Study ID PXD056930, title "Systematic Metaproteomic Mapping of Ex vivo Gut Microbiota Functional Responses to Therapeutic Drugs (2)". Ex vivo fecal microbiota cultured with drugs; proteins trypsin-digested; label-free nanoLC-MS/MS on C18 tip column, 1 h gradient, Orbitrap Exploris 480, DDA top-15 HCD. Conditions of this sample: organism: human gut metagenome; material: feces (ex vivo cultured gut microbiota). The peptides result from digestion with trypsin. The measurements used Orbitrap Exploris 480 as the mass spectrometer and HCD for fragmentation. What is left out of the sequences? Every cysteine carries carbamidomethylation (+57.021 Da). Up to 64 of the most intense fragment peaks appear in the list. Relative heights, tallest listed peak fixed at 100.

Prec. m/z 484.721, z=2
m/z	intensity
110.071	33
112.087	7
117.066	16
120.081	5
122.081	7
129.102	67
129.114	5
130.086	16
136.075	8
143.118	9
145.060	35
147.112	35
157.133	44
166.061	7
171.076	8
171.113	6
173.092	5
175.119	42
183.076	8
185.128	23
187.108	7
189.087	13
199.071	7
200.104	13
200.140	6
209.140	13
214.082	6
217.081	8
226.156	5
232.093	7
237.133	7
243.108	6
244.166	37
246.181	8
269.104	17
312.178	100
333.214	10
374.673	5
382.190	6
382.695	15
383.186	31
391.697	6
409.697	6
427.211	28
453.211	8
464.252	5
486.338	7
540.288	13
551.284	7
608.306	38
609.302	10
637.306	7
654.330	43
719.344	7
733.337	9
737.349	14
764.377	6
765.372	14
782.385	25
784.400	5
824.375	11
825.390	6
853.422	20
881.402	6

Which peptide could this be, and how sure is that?
SGSEGSMSVK
How sure: firm, 99%
Next best: none

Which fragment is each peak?
a2 117.066
y1-H2O 129.102
y1-NH3 130.086
b2 145.060
y1 147.112
b3-H2O 214.082
b3 232.093
y2 246.181
y3 333.214
y4 464.252
y5 551.284
y6 608.306
y7-H2O 719.344
y7 737.349
y8 824.375
y9 881.402

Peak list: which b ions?
b2 and b3.

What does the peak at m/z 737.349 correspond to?
m/z: 737.349 | Ion: y7 | Description: the last 7 residues (EGSMSVK), charge 1+

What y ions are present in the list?
y1, y2, y3, y4, y5, y6, y7, y8 and y9.